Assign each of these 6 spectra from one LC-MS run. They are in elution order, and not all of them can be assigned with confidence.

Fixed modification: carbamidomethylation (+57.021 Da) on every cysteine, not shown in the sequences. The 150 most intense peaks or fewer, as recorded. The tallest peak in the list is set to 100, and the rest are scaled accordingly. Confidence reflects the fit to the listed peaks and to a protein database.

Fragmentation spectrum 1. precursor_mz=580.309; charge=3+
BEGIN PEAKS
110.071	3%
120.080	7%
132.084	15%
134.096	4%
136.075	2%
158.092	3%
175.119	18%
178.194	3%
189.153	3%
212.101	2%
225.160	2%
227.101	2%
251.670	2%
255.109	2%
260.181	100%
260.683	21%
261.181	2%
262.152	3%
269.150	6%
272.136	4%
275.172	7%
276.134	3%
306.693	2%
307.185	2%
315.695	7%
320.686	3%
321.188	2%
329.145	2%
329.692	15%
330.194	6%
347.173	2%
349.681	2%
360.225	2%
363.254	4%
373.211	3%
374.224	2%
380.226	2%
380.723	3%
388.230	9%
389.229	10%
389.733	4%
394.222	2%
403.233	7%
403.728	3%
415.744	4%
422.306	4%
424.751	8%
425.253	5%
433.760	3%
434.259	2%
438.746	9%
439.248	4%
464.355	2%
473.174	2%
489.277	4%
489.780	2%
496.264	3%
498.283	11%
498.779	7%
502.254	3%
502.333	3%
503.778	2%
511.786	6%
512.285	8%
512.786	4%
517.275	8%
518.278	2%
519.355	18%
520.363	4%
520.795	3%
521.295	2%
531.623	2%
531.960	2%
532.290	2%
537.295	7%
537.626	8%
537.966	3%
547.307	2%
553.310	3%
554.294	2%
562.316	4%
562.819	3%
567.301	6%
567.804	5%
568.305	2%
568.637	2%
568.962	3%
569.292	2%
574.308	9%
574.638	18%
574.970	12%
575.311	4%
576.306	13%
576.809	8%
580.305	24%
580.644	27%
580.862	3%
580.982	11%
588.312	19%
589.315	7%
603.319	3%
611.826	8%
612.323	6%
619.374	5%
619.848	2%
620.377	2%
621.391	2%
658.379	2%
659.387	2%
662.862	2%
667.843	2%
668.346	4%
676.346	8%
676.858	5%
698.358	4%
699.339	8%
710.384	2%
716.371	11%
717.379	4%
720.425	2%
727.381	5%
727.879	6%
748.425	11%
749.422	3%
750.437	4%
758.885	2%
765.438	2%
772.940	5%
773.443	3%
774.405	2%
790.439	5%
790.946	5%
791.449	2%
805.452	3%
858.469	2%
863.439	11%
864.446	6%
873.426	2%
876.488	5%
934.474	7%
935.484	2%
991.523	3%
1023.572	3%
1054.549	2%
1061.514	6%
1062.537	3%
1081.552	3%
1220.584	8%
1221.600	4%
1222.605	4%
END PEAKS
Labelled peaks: [(175.119, "y1 +R"), (388.230, "y3 +VN"), (517.275, "y4 +E"), (588.312, "y5 +A"), (716.371, "y6 +Q"), (863.439, "y7 +F"), (934.474, "y8 +A"), (1081.552, "y9 +F"), (727.381, "y12++ +SEK(+28.03)"), (537.295, "y13+++ +K(+28.03)"), (373.211, "b3 +EK(+28.03)S"), (502.254, "b4 +E"), (658.379, "b5 +K(+28.03)"), (329.692, "b5++"), (805.452, "b6 +F"), (403.233, "b6++"), (876.488, "b7 +A"), (438.746, "b7++"), (1023.572, "b8 +F"), (512.285, "b8++"), (576.306, "b9++ +Q"), (611.826, "b10++ +A"), (676.346, "b11++ +E"), (158.092, "y1-NH3"), (272.136, "y2-NH3"), (698.358, "y6-H2O"), (699.339, "y6-NH3"), (349.681, "y6-H2O++"), (269.150, "b2-NH3"), (320.686, "b5-H2O++"), (394.222, "b6-H2O++"), (858.469, "b7-H2O"), (567.301, "b9-H2O++"), (603.319, "b10-NH3++"), (667.843, "b11-NH3++"), (774.405, "b13-NH3++"), (574.308, "precursor-H2O+++"), (574.638, "precursor-NH3+++"), (276.134, "internal FQ"), (329.145, "internal QAE"), (347.173, "internal AFQ"), (120.080, "F immonium"), (321.188, "b5-H2O++ iso1"), (330.194, "b5++ iso1"), (439.248, "b7++ iso1"), (512.786, "b8++ iso1"), (518.278, "y4 iso1"), (537.626, "y13+++ iso1"), (567.804, "b9-H2O++ iso1"), (568.305, "b9-H2O++ iso2"), (574.970, "precursor-NH3+++ iso1"), (576.809, "b9++ iso1"), (589.315, "y5 iso1"), (612.323, "b10++ iso1"), (659.387, "b5 iso1"), (717.379, "y6 iso1"), (727.879, "y12++ iso1"), (864.446, "y7 iso1"), (935.484, "y8 iso1")]
First choice: EK(+28.03)SEK(+28.03)FAFQAEVNR - fairly high, 90%
Chemical formula: C78H123N21O24

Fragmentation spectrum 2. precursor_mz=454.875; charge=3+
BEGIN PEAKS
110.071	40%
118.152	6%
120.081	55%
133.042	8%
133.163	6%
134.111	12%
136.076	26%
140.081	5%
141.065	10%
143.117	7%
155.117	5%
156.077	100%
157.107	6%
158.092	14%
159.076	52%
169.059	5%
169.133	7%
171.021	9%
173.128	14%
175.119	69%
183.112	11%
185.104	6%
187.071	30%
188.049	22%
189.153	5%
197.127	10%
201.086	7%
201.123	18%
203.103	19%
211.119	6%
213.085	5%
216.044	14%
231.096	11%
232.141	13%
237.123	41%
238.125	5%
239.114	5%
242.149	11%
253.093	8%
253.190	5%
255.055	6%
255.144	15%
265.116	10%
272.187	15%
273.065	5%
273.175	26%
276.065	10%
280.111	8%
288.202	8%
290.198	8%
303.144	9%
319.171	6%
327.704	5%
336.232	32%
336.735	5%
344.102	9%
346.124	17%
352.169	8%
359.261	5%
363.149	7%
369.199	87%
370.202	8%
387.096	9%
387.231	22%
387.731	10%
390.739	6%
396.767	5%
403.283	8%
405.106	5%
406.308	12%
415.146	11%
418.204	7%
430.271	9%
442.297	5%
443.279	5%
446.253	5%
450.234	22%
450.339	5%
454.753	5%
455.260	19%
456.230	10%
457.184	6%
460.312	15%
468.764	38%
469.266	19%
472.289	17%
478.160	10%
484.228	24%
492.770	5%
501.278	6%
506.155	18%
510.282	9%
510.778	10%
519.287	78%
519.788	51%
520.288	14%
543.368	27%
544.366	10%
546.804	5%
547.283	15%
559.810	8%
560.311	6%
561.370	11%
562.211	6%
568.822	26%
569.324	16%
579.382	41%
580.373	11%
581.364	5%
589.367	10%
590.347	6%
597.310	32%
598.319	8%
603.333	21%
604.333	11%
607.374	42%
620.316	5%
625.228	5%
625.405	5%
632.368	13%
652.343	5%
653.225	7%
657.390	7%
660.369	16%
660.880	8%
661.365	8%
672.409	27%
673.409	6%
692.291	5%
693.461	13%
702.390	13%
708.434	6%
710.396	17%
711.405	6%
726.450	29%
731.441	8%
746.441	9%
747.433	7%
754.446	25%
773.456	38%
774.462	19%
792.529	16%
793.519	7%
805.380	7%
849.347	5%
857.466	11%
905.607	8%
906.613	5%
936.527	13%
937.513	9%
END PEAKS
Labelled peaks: [(175.119, "y1 +R"), (232.141, "y2 +G"), (369.199, "y3 +H"), (185.104, "y3++"), (484.228, "y4 +D"), (597.310, "y5 +L"), (710.396, "y6 +I"), (857.466, "y7 +F"), (231.096, "b2 +SE(+14.02)"), (346.124, "b3 +D"), (506.155, "b4 +C"), (653.225, "b5 +F"), (157.107, "y1-H2O"), (158.092, "y1-NH3"), (352.169, "y3-NH3"), (213.085, "b2-H2O"), (203.103, "a2"), (478.160, "a4"), (625.228, "a5"), (110.071, "H immonium"), (120.081, "F immonium"), (133.042, "C(cam) immonium"), (370.202, "y3 iso1"), (598.319, "y5 iso1"), (711.405, "y6 iso1")]
First choice: SE(+14.02)DCFILDHGR - medium, 75% / SED(+14.02)CFILDHGR - very low, 15%

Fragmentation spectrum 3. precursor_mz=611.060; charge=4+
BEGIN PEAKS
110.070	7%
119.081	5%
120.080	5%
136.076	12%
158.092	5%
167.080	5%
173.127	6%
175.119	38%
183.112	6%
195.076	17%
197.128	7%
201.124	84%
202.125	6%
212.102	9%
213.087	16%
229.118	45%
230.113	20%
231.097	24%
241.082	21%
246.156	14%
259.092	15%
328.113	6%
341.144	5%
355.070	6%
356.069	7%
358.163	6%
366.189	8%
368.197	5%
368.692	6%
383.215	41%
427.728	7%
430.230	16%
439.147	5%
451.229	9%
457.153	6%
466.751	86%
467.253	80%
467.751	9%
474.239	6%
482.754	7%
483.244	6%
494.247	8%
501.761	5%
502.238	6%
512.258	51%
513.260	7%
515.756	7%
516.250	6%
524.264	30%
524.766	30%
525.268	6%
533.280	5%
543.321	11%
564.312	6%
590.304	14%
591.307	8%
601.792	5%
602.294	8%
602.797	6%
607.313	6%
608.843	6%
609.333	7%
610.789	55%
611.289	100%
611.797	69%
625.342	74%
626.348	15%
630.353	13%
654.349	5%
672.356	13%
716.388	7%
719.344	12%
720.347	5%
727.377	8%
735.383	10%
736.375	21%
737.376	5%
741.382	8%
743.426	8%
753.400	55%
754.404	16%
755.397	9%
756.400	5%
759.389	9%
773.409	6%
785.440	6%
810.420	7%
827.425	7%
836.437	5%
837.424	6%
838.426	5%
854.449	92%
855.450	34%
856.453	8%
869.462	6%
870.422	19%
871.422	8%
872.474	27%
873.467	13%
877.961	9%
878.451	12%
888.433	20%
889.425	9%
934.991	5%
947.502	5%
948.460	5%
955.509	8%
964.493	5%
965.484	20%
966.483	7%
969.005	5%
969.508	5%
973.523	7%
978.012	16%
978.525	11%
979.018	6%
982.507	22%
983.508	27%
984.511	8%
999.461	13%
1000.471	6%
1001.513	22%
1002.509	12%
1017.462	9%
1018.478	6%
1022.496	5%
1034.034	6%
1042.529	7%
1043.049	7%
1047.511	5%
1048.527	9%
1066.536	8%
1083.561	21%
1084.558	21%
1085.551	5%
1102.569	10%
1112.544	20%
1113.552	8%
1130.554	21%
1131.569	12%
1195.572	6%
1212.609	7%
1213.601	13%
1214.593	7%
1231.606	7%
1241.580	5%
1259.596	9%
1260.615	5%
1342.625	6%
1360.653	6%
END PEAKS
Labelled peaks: [(175.119, "y1 +R"), (246.156, "y2 +A"), (383.215, "y3 +H"), (512.258, "y4 +E"), (625.342, "y5 +L"), (753.400, "y6 +Q"), (854.449, "y7 +T"), (427.728, "y7++"), (982.507, "y8 +Q"), (1083.561, "y9 +T"), (1212.609, "y10 +E"), (827.425, "y14++"), (877.961, "y15++ +T"), (978.012, "y17++ +SI"), (1042.529, "y18++ +E"), (229.118, "b2 +VE"), (358.163, "b3 +E"), (1001.513, "b9"), (965.484, "b17++"), (158.092, "y1-NH3"), (366.189, "y3-NH3"), (494.247, "y4-H2O"), (735.383, "y6-H2O"), (736.375, "y6-NH3"), (368.197, "y6-H2O++"), (368.692, "y6-NH3++"), (836.437, "y7-H2O"), (837.424, "y7-NH3"), (964.493, "y8-H2O"), (482.754, "y8-H2O++"), (483.244, "y8-NH3++"), (1066.536, "y9-NH3"), (533.280, "y9-H2O++"), (1195.572, "y10-NH3"), (969.005, "y17-H2O++"), (1034.034, "y18-NH3++"), (983.508, "b9-H2O"), (201.124, "a2"), (973.523, "a9"), (212.102, "internal TQ-H2O"), (213.087, "internal ET-H2O"), (230.113, "internal TQ"), (231.097, "internal ET"), (241.082, "internal EE-H2O"), (259.092, "internal EE"), (430.230, "internal TK(+28.03)GD"), (451.229, "internal LEHA"), (110.070, "H immonium"), (202.125, "a2 iso1"), (513.260, "y4 iso1"), (626.348, "y5 iso1"), (737.376, "y6-NH3 iso1"), (754.404, "y6 iso1"), (838.426, "y7-NH3 iso1"), (855.450, "y7 iso1"), (856.453, "y7 iso2"), (969.508, "y17-H2O++ iso1"), (984.511, "b9-H2O iso1"), (1002.509, "b9 iso1"), (1084.558, "y9 iso1")]
First choice: VEEESITK(+28.03)GDLETQTQLEHAR - fairly high, 85%
Chemical formula: C102H169N29O40

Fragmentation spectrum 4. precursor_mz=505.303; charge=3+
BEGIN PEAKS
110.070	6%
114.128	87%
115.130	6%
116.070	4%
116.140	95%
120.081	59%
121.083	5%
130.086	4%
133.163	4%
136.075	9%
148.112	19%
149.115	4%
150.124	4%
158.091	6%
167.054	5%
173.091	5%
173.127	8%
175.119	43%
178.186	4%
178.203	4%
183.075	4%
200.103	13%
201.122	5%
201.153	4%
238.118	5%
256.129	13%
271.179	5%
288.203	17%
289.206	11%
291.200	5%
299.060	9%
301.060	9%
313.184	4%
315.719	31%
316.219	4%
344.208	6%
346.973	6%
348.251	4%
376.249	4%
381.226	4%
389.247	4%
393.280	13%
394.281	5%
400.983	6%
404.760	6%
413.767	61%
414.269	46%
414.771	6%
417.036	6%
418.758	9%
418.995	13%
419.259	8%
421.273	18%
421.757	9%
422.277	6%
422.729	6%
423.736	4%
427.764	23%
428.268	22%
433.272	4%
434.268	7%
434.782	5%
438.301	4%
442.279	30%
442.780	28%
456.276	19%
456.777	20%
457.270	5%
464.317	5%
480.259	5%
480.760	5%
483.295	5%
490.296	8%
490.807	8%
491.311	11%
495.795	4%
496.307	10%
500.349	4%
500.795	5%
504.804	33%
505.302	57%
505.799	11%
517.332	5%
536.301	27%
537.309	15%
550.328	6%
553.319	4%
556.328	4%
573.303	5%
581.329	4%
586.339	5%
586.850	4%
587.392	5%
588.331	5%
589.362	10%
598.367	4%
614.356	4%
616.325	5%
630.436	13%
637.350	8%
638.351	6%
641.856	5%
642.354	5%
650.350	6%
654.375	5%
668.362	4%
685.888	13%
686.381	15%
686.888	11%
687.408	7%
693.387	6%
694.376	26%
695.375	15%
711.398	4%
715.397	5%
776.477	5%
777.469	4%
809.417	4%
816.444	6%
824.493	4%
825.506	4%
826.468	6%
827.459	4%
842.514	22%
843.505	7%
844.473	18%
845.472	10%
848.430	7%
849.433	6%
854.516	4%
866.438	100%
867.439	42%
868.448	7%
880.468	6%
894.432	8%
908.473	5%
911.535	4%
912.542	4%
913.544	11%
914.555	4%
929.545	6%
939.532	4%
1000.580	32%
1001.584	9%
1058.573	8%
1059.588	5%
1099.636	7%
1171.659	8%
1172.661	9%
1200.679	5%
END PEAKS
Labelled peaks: [(175.119, "y1 +R"), (630.436, "y5"), (315.719, "y5++"), (842.514, "y7 +PD"), (421.757, "y7++"), (913.544, "y8 +A"), (457.270, "y8++"), (1000.580, "y9 +S"), (500.795, "y9++"), (1099.636, "y10 +V"), (550.328, "y10++"), (1200.679, "y11 +T"), (158.091, "y1-NH3"), (824.493, "y7-H2O"), (496.307, "b5-H2O"), (654.375, "b7-H2O"), (114.128, "a1"), (505.302, "precursor+++"), (238.118, "internal SAP-H2O"), (256.129, "internal SAP"), (115.130, "a1 iso1"), (316.219, "y5++ iso1"), (914.555, "y8 iso1"), (1001.584, "y9 iso1")]
First choice: (+28.03)-LATTVSAPDLK(+28.03)SVR - fairly high, 90%
Chemical formula: C67H120N18O21

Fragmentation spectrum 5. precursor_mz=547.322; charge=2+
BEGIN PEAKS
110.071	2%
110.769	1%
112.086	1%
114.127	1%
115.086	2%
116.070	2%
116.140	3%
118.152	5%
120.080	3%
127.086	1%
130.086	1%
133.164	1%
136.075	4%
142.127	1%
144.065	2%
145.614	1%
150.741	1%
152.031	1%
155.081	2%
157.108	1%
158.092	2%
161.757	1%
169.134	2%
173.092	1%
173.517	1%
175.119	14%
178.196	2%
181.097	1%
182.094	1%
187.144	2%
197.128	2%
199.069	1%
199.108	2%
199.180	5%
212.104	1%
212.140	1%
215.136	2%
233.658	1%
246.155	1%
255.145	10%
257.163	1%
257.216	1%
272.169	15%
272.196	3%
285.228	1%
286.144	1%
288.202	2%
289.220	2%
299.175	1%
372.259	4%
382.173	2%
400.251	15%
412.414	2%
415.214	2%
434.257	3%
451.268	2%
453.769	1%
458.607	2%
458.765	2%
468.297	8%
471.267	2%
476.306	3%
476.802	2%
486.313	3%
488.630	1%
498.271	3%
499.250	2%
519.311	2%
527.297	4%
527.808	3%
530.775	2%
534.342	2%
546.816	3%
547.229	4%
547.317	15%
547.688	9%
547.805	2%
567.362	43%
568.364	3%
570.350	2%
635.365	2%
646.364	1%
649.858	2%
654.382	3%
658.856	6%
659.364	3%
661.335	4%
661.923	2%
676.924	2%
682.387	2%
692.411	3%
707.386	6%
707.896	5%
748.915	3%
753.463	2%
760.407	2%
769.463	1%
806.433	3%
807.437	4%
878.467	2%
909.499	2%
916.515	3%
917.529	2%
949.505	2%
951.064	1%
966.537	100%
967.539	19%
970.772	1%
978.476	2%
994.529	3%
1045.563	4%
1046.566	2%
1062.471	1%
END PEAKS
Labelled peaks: [(175.119, "y1 +R"), (272.169, "y2 +P"), (468.297, "y4 +PV"), (567.362, "y5 +V"), (682.387, "y6 +D"), (909.499, "y9 +GGI"), (966.537, "y10 +G"), (299.175, "b4"), (157.108, "y1-H2O"), (158.092, "y1-NH3"), (255.145, "y2-NH3"), (451.268, "y4-NH3"), (949.505, "y10-NH3"), (169.134, "internal VP-CO"), (197.128, "internal VP"), (112.086, "R-NH3 immonium"), (568.364, "y5 iso1"), (967.539, "y10 iso1")]
First choice: (+28.03)-VGGGIDVPVPR - fairly high, 90%
Chemical formula: C49H84N14O14

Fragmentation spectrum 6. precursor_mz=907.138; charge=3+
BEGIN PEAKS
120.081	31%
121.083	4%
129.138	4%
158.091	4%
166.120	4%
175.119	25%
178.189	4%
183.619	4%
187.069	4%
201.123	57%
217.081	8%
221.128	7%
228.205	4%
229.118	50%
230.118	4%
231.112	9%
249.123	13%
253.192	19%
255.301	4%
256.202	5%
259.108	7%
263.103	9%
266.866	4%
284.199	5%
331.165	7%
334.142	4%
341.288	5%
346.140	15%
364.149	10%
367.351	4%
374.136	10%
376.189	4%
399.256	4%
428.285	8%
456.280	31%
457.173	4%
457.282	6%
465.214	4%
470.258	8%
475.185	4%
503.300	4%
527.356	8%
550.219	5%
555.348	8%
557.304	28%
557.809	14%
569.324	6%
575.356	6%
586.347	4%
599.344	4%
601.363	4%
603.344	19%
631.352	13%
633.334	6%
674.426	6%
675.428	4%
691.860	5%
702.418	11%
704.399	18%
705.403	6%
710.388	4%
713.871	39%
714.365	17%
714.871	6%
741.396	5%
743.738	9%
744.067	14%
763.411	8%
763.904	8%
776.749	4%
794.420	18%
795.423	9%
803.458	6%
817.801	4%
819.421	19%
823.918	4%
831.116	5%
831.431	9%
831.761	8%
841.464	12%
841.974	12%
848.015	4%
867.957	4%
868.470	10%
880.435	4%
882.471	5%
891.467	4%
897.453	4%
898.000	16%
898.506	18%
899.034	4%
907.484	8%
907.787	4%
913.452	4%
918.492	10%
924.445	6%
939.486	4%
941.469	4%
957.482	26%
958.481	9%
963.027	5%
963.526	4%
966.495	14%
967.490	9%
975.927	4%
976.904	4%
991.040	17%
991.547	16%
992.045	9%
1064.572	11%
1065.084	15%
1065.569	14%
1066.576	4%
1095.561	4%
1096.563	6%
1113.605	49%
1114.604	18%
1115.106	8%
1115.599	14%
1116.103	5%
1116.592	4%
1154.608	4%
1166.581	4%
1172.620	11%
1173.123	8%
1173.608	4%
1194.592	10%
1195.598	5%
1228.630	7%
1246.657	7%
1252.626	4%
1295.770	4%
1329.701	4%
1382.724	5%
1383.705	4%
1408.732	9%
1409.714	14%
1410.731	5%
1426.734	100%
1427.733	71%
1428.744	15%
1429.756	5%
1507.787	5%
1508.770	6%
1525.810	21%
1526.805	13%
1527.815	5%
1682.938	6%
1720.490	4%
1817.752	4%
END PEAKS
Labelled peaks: [(175.119, "y1 +R"), (503.300, "y4 +QTV"), (631.352, "y6 +GA"), (794.420, "y7 +Y"), (957.482, "y8 +Y"), (1113.605, "y9 +K(+28.03)"), (557.304, "y9++"), (1228.630, "y10 +D"), (1329.701, "y11 +T"), (1426.734, "y12 +P"), (713.871, "y12++"), (1525.810, "y13 +V"), (763.411, "y13++"), (841.464, "y14++ +K(+28.03)"), (898.000, "y15++ +L"), (991.040, "y17++ +GE"), (1064.572, "y18++ +F"), (1172.620, "y20++ +DT"), (229.118, "b2 +VE"), (376.189, "b3 +F"), (1194.592, "b10"), (158.091, "y1-NH3"), (939.486, "y8-H2O"), (1096.563, "y9-NH3"), (1408.732, "y12-H2O"), (1409.714, "y12-NH3"), (1507.787, "y13-H2O"), (1508.770, "y13-NH3"), (201.123, "a2"), (187.069, "internal GE"), (217.081, "internal DT"), (221.128, "internal TF-CO"), (228.205, "internal K(+28.03)V-CO"), (231.112, "internal TF-H2O"), (249.123, "internal TF"), (256.202, "internal K(+28.03)V"), (263.103, "internal FD"), (334.142, "internal FGE"), (346.140, "internal FDT-H2O"), (364.149, "internal FDT"), (456.280, "internal GELK(+28.03)"), (470.258, "internal PTDK(+28.03)"), (120.081, "F immonium"), (121.083, "F immonium iso1"), (457.282, "internal GELK(+28.03) iso1"), (557.809, "y9++ iso1"), (795.423, "y7 iso1"), (898.506, "y15++ iso1"), (958.481, "y8 iso1"), (991.547, "y17++ iso1"), (992.045, "y17++ iso2"), (1114.604, "y9 iso1"), (1115.599, "y9 iso2"), (1116.592, "y9 iso3"), (1173.123, "y20++ iso1"), (1195.598, "b10 iso1"), (1427.733, "y12 iso1"), (1428.744, "y12 iso2"), (1429.756, "y12 iso3"), (1526.805, "y13 iso1"), (1527.815, "y13 iso2")]
First choice: VEFDTFGELK(+28.03)VPTDK(+28.03)YYGAQTVR - fairly high, 90%
Chemical formula: C126H191N29O38

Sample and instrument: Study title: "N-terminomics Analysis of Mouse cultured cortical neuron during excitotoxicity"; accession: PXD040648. The origin of the sample is Mus musculus. The study asks which neuronal proteins are proteolytically processed during glutamate-induced excitotoxicity, using N-terminomics (TAILS) on cultured mouse cortical neurons. Untreated neurons and neurons treated with 100 µM glutamate, with or without 20 µM calpeptin, for 30 or 240 min were differentially dimethyl-labelled and combined 1:1, in three biological replicates. These runs appear to be fractions of a calpeptin plus glutamate, 240 min, replicate 3 mix. RIPA lysates, acetone precipitation, reduction/alkylation, light/heavy formaldehyde dimethylation, 1:1 mixing, trypsin digestion, polyglycerol-aldehyde negative selection of N-terminal peptides (TAILS), SDB-RPS desalting, fractionation, LC-MS/MS on LTQ-Orbitrap. Sample details: strain: C57BL/6; material: primary cortical neurons (embryonic, 7 days in vitro); medium: neurobasal medium with B27; extract: N-terminal peptide enrichment (TAILS); fraction: fraction 2. Digest: trypsin. Setup: LTQ Orbitrap, HCD.